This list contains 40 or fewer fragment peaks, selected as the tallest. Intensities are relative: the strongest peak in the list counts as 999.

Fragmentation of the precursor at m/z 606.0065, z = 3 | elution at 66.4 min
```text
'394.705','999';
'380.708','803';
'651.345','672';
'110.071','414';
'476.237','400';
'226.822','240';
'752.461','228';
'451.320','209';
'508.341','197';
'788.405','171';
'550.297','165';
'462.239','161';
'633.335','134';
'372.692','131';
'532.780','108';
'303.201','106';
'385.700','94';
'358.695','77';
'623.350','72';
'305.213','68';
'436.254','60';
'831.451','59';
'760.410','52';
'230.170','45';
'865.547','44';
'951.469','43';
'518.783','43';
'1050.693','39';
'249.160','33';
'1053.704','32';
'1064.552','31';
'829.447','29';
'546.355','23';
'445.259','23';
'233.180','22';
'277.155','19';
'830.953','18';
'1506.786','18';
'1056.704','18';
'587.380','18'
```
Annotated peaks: y1 +K[TMTpro] = 451.32 | y2 +G = 508.34 | y3++ +P = 303.20 | y4 +F = 752.46 | y5 +L = 865.55 | b1 +[TMTpro]-M = 436.25 | b2 +N = 550.30 | b3 +T = 651.35 | b4 +H = 788.41 | b4++ = 394.71 | b5 +Y = 951.47 | b5++ = 476.24 | b6 +L = 1064.55 | b6++ = 532.78 | y3-H2O = 587.38 | b3-H2O = 633.34 | b4-H2O++ = 385.70 | a3 = 623.35 | a4 = 760.41 | internal YL-CO = 249.16 | internal YL = 277.16 | imm H = 110.07 | tag ion = 305.21
Match: [TMTpro]-MNTHYLFPGK[TMTpro] (0.99)
Chemical formula: C72[13C]14H132N16[15N]4O20S
Calculated monoisotopic mass: 1814.9999 Da
Explained intensity: 71%
Cleavages seen: 9 of 9
Source protein: Probable chemoreceptor glutamine deamidase CheD (cheD, A0A162H134)
Location: 2-11
Protein's organism: Bdellovibrio bacteriovorus
Observed mass: 1814.998 Da

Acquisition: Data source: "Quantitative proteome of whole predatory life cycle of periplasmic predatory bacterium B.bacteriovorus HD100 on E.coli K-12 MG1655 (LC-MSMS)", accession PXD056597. The material is from Bdellovibrio bacteriovorus HD100. The sample: strain: HD100 and K-12 MG1655; material: cell pellet; genotype: wild type; medium: Ca/HEPES buffer. The digestion used trypsin. Spectra were acquired on Orbitrap Fusion Lumos.